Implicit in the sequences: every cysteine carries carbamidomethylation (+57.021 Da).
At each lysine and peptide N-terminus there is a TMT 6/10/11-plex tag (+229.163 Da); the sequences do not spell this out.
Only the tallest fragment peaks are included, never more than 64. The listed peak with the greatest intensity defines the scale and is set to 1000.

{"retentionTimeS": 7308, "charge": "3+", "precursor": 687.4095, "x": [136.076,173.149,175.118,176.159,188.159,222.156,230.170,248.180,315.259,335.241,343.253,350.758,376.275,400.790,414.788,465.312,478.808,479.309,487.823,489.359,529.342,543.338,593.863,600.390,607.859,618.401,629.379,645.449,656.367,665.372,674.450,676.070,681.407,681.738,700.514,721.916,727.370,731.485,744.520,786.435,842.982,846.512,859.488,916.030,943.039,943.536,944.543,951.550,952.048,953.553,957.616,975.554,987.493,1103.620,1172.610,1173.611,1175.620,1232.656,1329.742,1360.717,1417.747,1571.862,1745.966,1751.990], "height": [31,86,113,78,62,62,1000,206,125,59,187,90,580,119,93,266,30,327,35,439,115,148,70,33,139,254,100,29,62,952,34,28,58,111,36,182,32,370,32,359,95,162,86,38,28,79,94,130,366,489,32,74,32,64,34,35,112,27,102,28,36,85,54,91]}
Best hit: IKQEQEDLELK (prob. 99%)
Modified residues: only the fixed ones | Elemental formula: C83[13C]12H161N18[15N]3O28 | Calculated monoisotopic mass: 2059.2134 Da | Bond coverage: 10 of 10 | From protein: Golgin subfamily A member 4 (GOLGA4, Q13439) | Organism: Homo sapiens | Order taken from the database: none
Ion assignments:
230.170	tag ion
665.372	b7++
376.275	y1
489.359	y2
731.485	y4
786.435	b9++
479.309	b4++
618.401	y3
343.253	b1
721.916	b8++
846.512	y5
543.338	b5++
607.859	b6++
315.259	a1
681.738	p-NH3+++
1329.742	b7
842.982	b10++
414.788	b3++
350.758	b2++
859.488	y10++
1571.862	b9
975.554	y6
1103.620	y7
656.367	b7-H2O++
681.407	p-H2O+++
700.514	b2
600.390	y3-H2O
957.616	b4
1360.717	y9
1232.656	y8

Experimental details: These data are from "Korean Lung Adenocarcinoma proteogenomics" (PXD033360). The sample under study is from Homo sapiens. Sample details: material: lung tissue; clinical group: never-smoker lung adenocarcinoma without EGFR or ALK alteration; extract: tryptic peptides, high-pH reversed-phase fraction, global proteome; fraction: 10. Digested with trypsin. MS instrument: Q Exactive | fragmentation: HCD.